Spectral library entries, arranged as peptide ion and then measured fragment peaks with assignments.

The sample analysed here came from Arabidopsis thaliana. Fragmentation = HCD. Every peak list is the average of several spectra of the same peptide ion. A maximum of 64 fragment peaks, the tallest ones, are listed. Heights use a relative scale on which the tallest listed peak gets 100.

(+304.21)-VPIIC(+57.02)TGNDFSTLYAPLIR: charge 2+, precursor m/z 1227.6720
139.09 10
141.09 16
143.10 12
145.10 19
147.11 10
149.12 7
158.09 4 y1-NH3
159.10 4
161.11 4
175.12 26 y1
183.15 48 int(PI-CO)
201.18 7
203.18 4
211.14 47 int(PI)
219.19 3
255.15 5
262.09 4 int(C(+57.02)T)
271.18 10 y2-NH3
274.12 5 int(IC(+57.02))
282.18 5 int(APL)
283.15 5
284.16 5
304.22 31
305.21 20 whole tag
318.14 4
324.23 16 int(PII)
371.17 4
376.28 32 a1
388.15 5 int(TGND)
396.23 4
403.27 5
404.28 100 b1
481.31 22 y4-NH3
484.26 6 int(PIIC(+57.02))
498.34 30 y4
548.18 8
552.35 6 y5-NH3
569.37 17 y5
614.41 4 b3
732.44 13 y6
845.52 10 y7
871.40 6
946.57 8 y8
1033.60 9 y9
1180.67 27 y10
P(correct): 0.99

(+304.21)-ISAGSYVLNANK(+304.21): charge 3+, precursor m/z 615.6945
136.08 100 imm. Y
139.09 7
141.09 16
143.10 12
145.11 14
147.11 9
149.12 7
201.18 44
203.18 26
205.19 13
219.19 28
221.19 17
223.20 9
305.21 15 whole tag
418.29 41 b1
451.31 34 y1
487.31 8 b2-H2O
505.33 13 b2
565.36 13 y2
576.36 9 b3
633.38 16 b4
636.40 8 y3
692.42 8 a5
702.40 35 b5-H2O
720.42 39 b5
750.44 6 y4
855.48 12 a6
865.47 15 b6-H2O
883.48 21 b6
P(correct): 0.99